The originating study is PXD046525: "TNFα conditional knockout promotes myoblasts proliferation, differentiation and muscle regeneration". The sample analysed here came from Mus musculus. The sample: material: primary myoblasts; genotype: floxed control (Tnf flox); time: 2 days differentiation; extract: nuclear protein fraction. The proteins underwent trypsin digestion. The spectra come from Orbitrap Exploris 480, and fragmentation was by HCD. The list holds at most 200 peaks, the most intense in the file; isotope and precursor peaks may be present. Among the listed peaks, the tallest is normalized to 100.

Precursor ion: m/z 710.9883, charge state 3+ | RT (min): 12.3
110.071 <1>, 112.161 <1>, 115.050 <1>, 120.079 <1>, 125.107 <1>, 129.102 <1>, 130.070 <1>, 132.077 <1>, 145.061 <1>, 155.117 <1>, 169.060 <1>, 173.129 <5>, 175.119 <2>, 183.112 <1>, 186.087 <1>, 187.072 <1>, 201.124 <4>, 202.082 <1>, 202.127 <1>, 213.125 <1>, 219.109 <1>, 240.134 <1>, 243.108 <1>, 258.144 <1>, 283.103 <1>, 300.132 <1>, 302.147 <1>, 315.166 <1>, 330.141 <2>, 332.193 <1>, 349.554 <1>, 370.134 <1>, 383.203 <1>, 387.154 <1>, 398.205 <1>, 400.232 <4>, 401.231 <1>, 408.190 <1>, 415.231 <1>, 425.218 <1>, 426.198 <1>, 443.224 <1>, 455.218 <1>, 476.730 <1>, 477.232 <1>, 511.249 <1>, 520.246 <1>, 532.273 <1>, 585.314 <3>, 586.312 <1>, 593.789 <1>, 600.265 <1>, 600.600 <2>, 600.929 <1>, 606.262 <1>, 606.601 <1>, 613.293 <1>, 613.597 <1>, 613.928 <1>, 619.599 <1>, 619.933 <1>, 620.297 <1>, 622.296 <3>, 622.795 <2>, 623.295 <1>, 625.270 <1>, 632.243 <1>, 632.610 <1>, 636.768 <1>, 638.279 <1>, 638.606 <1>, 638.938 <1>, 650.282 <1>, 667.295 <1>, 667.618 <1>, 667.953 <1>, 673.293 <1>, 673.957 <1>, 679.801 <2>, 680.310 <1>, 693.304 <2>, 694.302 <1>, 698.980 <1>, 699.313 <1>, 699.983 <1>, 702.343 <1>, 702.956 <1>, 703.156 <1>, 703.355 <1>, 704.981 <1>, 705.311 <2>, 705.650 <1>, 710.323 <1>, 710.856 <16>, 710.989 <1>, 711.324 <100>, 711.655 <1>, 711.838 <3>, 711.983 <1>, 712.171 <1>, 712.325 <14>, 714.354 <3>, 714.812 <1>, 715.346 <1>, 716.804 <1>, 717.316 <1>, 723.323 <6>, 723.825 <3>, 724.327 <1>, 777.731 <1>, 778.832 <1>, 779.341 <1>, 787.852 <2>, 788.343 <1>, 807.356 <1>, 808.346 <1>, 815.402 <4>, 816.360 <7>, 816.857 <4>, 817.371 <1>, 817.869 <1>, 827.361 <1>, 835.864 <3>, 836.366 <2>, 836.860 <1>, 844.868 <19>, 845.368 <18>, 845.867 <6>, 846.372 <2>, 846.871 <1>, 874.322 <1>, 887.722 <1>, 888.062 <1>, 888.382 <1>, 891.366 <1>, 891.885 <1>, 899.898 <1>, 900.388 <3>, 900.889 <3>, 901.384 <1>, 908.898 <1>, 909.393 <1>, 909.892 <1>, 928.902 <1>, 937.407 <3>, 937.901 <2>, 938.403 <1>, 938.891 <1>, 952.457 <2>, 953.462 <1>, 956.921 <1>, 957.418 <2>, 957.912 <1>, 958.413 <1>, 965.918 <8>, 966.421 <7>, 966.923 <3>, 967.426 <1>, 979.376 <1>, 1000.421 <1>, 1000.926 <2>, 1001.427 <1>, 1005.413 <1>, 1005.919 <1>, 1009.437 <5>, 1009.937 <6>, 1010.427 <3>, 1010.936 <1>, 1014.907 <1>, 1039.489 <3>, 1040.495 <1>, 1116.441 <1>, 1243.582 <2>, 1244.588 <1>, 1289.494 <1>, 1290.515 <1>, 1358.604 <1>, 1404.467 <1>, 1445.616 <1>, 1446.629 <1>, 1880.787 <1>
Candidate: LSGGQGGESDGFSHTEGQPQR (prob. 0.99)
Modifications: none
Calculated monoisotopic mass: 2129.9362 Da
From protein: RNA-binding protein 33 (Rbm33, Q9CXK9)
Taxon: Mus musculus
Fragment assignments:
m/z 110.071: imm(H)
m/z 115.050: int(GG)
m/z 120.079: imm(F)
m/z 145.061: int(SG)
m/z 169.060: int(GE-H2O)
m/z 173.129: a2
m/z 175.119: y1
m/z 183.112: b2-H2O
m/z 186.087: int(GQ)
m/z 187.072: int(GE)
m/z 201.124: b2
m/z 202.082: int(SGG)
m/z 202.127: b2 M+1
m/z 240.134: b3-H2O
m/z 243.108: int(GGQ)
m/z 258.144: b3
m/z 300.132: int(GGQG)
m/z 315.166: b4
m/z 330.141: int(SGGQ)
m/z 383.203: y3-NH3
m/z 400.232: y3
m/z 415.231: a5
m/z 425.218: b5-H2O
m/z 426.198: b5-NH3
m/z 443.224: b5
m/z 476.730: y8(2+)
m/z 477.232: y8(2+) M+1
m/z 511.249: y9-H2O(2+)
m/z 520.246: y9(2+)
m/z 585.314: y5
m/z 586.312: y5 M+1
m/z 593.789: y10(2+)
m/z 613.293: y11-H2O(2+)
m/z 622.296: y11(2+)
m/z 622.795: y11(2+) M+1
m/z 623.295: y11(2+) M+2
m/z 625.270: y18(3+)
m/z 673.293: y20(3+)
m/z 679.801: y12(2+)
m/z 704.981: precursor-H2O(3+)
m/z 705.311: precursor-H2O(3+) M+1
m/z 705.650: precursor-H2O(3+) M+2
m/z 710.989: precursor(3+)
m/z 714.354: y6
m/z 714.812: y13-NH3(2+)
m/z 723.323: y13(2+)
m/z 723.825: y13(2+) M+1
m/z 724.327: y13(2+) M+2
m/z 778.832: y14-H2O(2+)
m/z 779.341: y14-NH3(2+)
m/z 787.852: y14(2+)
m/z 807.356: y15-H2O(2+)
m/z 815.402: y7
m/z 816.360: y15(2+)
m/z 816.857: y15(2+) M+1
m/z 835.864: y16-H2O(2+)
m/z 836.366: y16-H2O(2+) M+1
m/z 836.860: y16-H2O(2+) M+2
m/z 844.868: y16(2+)
m/z 845.368: y16(2+) M+1
m/z 845.867: y16(2+) M+2
m/z 846.372: y16(2+) M+3
m/z 888.382: b10
m/z 899.898: y17-H2O(2+)
m/z 900.388: y17-NH3(2+)
m/z 900.889: y17-NH3(2+) M+1
m/z 901.384: y17-NH3(2+) M+2
m/z 908.898: y17(2+)
m/z 909.393: y17(2+) M+1
m/z 909.892: y17(2+) M+2
m/z 928.902: y18-NH3(2+)
m/z 937.407: y18(2+)
m/z 937.901: y18(2+) M+1
m/z 938.403: y18(2+) M+2
m/z 952.457: y8
m/z 953.462: y8 M+1
m/z 956.921: y19-H2O(2+)
m/z 957.418: y19-NH3(2+)
m/z 957.912: y19-NH3(2+) M+1
m/z 958.413: y19-NH3(2+) M+2
m/z 965.918: y19(2+)
m/z 966.421: y19(2+) M+1
m/z 966.923: y19(2+) M+2
m/z 967.426: y19(2+) M+3
m/z 1000.421: y20-H2O(2+)
m/z 1000.926: y20-NH3(2+)
m/z 1001.427: y20-NH3(2+) M+1
m/z 1009.437: y20(2+)
m/z 1009.937: y20(2+) M+1
m/z 1039.489: y9
m/z 1040.495: y9 M+1
m/z 1243.582: y11
m/z 1244.588: y11 M+1
m/z 1358.604: y12